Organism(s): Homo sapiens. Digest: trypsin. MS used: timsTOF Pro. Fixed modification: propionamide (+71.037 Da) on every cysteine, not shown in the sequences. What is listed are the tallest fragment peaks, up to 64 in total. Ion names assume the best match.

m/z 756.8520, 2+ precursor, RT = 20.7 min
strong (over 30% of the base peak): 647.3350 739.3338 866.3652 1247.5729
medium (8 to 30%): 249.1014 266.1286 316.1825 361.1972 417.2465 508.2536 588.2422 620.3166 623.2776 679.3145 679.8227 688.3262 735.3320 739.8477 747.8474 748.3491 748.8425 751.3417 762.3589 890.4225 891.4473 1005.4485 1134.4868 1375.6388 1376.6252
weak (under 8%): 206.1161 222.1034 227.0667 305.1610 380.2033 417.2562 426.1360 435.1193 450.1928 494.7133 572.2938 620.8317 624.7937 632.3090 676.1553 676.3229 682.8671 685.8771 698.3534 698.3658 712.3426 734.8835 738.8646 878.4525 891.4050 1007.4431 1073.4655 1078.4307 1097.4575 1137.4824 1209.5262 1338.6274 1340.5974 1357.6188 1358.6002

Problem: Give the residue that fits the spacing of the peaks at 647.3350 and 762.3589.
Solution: Here the gap is 115.0239, a match for aspartate (D) with its residue mass of 115.0269.

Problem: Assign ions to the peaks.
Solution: 417.2465 is y3, 647.3350 is y5, 762.3589 is y6, 890.4225 is y7, 1005.4485 is y8, 1134.4868 is y9, 1247.5729 is y10, 1375.6388 is y11, 688.3262 is y11^2, 266.1286 is b2, 508.2536 is b4, 623.2776 is b5, 751.3417 is b6, 866.3652 is b7, 1209.5262 is b10, 494.7133 is y8-NH3^2, 1357.6188 is y11-H2O, 1358.6002 is y11-NH3, 679.3145 is y11-H2O^2, 249.1014 is b2-NH3, 361.1972 is b3-H2O, 1078.4307 is b9-H2O, 747.8474 is prec-H2O^2, 748.3491 is prec-NH3^2

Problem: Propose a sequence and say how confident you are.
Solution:
  HQLEDQDTEIER, probability 99%

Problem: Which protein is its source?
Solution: Ras-specific guanine nucleotide-releasing factor 2 (RASGRF2, O14827), residues 166 to 177.

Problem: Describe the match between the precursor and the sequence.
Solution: Theoretical m/z 756.8499; mass error +2.8 ppm.

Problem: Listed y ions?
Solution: y3, y5, y6, y7, y8, y9, y10 and y11.